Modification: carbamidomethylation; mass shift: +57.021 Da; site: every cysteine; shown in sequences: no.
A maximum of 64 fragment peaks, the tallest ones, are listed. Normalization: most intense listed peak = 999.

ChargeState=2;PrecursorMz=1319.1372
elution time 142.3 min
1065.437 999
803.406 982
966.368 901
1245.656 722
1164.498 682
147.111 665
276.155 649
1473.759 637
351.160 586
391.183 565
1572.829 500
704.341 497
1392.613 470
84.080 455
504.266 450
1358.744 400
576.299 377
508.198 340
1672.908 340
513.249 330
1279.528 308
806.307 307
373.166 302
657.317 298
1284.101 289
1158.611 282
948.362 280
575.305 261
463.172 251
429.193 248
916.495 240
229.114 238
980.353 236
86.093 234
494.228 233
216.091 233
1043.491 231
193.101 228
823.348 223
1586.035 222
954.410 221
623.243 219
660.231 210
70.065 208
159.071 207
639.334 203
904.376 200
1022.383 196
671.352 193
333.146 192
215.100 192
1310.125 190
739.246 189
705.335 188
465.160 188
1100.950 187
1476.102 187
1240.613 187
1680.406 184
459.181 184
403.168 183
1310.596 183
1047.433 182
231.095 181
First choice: TGGYEDDLDVVDISELIVEALDEK
Estimated confidence: confident, 99%
Modified residues: none
Calculated monoisotopic mass: 2636.2593 Da
Precursor error: +0.2 ppm
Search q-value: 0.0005
Protein's organism: Haloferax mediterranei
Assignments: {"K-NH3 immonium": 84.08, "y1": 147.11, "DV internal": 215.10, "y2": 276.16, "y3-H2O": 373.17, "y3": 391.18, "GYED internal": 465.16, "y4": 504.27, "b5": 508.20, "y5": 575.31, "y12-NH3++": 671.35, "y6": 704.34, "y7": 803.41, "y8": 916.50, "b9-H2O": 948.36, "b9": 966.37, "b10-H2O": 1047.43, "b10": 1065.44, "y10": 1158.61, "b11": 1164.50, "y11": 1245.66, "b12": 1279.53, "parent-H2O++": 1310.13, "y12": 1358.74, "b13": 1392.61, "y13": 1473.76, "y14": 1572.83}

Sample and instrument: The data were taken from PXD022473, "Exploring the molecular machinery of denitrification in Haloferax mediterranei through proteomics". The sample was prepared from Haloferax mediterranei ATCC 33500. Recorded for this sample: strain: R-4 (ATCC 33500); material: membrane fraction (detergent micelles); genotype: wild type; treatment: anaerobic with 50 mM nitrate (denitrifying); time: 6 days anaerobic incubation; medium: 20% salt water with 0.5% yeast extract; extract: Triton X-100 solubilised membrane proteins; method: reversed-phase peptide LC, positive ESI QTOF, Auto MS/MS. The peptides result from digestion with trypsin. How were the ions fragmented? By CID.